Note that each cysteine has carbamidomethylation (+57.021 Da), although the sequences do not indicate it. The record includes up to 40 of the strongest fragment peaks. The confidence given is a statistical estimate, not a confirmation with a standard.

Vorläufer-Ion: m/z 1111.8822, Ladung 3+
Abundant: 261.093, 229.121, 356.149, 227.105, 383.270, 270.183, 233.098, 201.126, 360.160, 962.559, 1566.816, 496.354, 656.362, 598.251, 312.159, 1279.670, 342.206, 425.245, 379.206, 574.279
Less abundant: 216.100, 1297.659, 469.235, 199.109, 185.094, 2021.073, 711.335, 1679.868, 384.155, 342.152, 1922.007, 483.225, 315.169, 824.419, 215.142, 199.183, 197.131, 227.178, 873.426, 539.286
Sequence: no peptide assigned
Neutral mass: 3332.625 Da

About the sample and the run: Taxon: Borreliella burgdorferi. Experimental condition: strain: B31; time: stationary phase; method: Q Exactive.